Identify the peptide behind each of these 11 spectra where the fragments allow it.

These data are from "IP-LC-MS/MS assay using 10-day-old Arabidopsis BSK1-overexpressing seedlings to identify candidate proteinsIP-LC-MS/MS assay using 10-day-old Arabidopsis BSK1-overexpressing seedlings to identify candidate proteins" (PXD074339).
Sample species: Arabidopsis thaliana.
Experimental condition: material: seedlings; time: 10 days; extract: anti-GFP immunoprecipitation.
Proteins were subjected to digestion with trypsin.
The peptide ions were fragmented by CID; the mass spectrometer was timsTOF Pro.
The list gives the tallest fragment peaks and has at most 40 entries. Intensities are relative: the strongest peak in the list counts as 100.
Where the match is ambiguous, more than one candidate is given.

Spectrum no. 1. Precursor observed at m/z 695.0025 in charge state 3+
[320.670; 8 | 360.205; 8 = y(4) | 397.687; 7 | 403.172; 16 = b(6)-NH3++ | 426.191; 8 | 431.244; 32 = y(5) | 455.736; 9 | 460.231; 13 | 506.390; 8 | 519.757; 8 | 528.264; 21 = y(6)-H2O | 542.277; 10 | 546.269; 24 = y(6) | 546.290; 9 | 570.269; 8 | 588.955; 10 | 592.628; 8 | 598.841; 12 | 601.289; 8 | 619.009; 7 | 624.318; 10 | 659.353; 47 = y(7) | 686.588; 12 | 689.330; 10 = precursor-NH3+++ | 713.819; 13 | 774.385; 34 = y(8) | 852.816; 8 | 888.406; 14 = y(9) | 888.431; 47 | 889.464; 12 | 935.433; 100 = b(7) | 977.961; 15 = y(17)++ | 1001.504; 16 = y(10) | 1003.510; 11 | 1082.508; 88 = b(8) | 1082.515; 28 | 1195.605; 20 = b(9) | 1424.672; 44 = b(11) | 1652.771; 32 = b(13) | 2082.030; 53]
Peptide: KGK(cam)MC(cam)C(cam)LFINDLDAGAGR (50%) / KGKM(cam)C(cam)C(cam)LFINDLDAGAGR (15%)
The site of the modification is ambiguous.

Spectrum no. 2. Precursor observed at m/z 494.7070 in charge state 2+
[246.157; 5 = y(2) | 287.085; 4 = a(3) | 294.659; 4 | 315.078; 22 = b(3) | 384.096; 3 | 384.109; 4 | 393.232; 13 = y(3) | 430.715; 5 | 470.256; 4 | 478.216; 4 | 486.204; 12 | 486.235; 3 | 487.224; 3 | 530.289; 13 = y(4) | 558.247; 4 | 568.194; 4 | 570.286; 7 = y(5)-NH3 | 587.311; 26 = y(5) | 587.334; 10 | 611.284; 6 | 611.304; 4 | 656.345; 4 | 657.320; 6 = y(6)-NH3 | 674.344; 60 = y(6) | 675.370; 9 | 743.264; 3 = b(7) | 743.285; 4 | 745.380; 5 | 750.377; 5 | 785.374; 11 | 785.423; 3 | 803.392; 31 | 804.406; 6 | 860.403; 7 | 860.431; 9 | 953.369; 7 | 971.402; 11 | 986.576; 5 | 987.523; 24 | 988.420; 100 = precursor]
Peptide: C(cam)N(-nh3)GSGHFAR (70%)

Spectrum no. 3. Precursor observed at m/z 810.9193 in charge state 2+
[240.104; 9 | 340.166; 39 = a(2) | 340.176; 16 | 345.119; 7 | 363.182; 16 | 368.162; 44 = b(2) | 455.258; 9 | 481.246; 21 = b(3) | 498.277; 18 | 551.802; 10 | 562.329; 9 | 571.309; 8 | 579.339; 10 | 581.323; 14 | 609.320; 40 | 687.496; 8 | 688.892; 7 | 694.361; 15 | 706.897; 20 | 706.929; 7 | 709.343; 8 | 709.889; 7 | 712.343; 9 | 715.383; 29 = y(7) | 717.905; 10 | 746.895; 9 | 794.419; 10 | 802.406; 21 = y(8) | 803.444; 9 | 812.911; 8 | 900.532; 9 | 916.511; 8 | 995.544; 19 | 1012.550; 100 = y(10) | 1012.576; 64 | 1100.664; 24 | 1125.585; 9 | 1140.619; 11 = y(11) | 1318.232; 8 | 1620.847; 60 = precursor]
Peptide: (cam)-FYIQPLSPTEAAAR (40%)

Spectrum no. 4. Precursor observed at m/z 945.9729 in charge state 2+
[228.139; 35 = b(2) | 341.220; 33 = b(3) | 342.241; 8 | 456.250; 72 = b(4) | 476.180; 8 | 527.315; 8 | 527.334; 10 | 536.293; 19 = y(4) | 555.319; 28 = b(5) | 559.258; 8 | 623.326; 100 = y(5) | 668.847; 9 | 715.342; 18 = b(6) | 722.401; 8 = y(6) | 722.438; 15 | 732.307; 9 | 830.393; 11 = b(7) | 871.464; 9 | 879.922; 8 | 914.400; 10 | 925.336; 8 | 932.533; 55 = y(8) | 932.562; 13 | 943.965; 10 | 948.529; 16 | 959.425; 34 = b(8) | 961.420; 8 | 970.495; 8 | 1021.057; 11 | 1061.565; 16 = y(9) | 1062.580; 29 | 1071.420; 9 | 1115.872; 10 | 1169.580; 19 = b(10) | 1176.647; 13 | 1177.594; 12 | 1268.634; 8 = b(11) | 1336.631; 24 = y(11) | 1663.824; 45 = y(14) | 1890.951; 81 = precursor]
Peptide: (cam)-GILDVC(cam)DEPLVSVDFR (75%)

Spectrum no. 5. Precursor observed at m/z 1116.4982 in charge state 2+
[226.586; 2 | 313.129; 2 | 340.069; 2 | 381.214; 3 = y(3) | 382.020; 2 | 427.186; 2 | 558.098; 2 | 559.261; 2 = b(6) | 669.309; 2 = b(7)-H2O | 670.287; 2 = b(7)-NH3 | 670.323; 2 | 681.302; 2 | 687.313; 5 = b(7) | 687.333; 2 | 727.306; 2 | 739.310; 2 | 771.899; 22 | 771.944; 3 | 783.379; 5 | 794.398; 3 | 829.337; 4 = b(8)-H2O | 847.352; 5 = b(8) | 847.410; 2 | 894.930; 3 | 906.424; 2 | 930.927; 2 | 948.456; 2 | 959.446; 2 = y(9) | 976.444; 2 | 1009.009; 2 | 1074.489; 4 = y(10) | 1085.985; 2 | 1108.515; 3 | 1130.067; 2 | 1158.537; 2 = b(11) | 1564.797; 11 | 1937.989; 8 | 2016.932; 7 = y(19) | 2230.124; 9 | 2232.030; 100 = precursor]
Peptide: (cam)-GTGTANQC(cam)PTIDGGSETFSFK (35%)

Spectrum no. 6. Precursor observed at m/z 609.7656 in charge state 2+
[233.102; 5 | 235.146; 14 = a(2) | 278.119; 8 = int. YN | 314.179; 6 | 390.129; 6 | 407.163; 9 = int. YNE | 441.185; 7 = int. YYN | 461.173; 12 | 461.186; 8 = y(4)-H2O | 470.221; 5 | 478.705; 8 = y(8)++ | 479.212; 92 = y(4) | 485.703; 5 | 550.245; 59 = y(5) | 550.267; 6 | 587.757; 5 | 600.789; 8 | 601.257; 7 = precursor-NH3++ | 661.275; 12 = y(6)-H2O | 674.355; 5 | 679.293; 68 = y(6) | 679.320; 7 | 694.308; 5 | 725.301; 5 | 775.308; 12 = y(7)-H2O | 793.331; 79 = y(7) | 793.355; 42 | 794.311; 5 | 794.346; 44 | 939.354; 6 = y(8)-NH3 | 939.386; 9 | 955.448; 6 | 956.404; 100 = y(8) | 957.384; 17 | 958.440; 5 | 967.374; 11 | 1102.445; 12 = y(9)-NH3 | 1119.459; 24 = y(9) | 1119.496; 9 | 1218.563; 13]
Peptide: VYYNEASC(cam)GR (99%)
Theoretical neutral mass: 1217.5135 Da | Mass error: +2.6 ppm | Matched intensity: 69% | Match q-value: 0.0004 | Specificity: one end was not made by the enzyme

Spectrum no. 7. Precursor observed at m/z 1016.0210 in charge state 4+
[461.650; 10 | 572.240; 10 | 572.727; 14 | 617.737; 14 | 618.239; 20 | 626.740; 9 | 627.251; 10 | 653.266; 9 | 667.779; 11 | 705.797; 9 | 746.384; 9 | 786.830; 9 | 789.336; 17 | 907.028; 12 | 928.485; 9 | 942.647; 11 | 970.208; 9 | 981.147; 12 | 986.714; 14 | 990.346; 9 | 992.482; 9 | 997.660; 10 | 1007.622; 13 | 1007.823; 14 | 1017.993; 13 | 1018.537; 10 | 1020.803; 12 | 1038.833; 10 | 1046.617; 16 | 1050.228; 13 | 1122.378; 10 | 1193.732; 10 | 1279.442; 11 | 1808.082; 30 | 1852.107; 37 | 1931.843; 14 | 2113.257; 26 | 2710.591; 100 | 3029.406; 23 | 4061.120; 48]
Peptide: no reliable match

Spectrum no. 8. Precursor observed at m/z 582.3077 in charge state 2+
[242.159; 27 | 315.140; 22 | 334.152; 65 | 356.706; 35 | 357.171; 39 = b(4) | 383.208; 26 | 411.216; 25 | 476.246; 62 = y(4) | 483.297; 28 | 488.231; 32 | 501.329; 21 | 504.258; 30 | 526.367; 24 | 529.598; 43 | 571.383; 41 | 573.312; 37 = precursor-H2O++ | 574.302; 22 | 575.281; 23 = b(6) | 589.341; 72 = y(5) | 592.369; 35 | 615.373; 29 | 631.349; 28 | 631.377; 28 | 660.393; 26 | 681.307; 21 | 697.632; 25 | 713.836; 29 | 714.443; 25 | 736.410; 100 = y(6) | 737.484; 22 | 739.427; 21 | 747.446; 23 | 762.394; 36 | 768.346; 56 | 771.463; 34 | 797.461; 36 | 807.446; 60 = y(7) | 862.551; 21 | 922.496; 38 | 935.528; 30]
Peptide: LGADAFLVSRD (65%)

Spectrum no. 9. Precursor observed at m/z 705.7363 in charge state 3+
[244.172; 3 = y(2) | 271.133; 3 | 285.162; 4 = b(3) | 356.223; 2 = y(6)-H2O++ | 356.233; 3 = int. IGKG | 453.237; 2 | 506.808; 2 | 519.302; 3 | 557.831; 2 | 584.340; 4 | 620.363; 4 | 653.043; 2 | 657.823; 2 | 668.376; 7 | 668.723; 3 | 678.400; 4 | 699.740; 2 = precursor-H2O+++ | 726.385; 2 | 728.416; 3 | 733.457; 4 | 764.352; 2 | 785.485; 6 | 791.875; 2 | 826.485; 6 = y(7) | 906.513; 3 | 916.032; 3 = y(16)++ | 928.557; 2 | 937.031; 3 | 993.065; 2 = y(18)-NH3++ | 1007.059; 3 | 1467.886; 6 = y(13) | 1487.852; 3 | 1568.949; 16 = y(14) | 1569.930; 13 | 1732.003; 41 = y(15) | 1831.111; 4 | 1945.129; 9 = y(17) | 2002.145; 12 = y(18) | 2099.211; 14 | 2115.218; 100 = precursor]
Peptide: LGNVYTIGKGTK(cam)PWVSLPK (20%) / LGNVYTIGK(cam)GTKPWVSLPK (20%)
The site of the modification is ambiguous.

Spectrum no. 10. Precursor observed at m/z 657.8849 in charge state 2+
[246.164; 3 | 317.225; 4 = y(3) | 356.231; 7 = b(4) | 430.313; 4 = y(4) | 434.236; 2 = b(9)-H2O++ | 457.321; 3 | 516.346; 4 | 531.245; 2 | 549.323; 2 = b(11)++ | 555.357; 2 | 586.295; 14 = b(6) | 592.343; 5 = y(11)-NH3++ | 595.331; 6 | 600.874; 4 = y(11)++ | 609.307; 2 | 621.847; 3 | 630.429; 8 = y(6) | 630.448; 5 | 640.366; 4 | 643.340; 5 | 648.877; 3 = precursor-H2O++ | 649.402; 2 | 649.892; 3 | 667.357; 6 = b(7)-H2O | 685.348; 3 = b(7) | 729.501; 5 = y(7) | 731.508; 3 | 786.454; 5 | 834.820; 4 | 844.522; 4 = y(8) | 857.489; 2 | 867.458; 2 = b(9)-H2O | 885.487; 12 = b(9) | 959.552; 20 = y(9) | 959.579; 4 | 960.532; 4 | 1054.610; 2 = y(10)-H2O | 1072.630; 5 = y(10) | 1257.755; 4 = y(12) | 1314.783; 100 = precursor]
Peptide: GGKLDDVTVIVAK (99%)
Theoretical neutral mass: 1313.7555 Da | Mass error: -0.2 ppm | Matched intensity: 76% | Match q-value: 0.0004 | Specificity: one end was not made by the enzyme

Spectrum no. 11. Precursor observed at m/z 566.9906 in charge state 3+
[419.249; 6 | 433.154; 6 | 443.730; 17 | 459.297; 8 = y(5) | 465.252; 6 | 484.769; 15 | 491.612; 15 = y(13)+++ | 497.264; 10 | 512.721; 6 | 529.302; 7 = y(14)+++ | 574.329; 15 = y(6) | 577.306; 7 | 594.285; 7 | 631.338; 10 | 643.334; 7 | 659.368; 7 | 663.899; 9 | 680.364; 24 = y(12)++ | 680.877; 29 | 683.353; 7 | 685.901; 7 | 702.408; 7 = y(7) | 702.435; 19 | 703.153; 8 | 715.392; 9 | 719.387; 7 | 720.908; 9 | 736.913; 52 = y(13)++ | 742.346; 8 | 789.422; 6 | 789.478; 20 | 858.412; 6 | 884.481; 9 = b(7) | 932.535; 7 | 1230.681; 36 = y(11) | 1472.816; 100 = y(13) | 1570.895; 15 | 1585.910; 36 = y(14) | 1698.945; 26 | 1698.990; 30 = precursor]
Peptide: LLIEK(cam)DDLKDVAAAK (35%) / LLIEKDD(cam)LKDVAAAK (15%) / LLIEKD(cam)DLKDVAAAK (15%) / LLIE(cam)KDDLKDVAAAK (10%)
The site of the modification is ambiguous.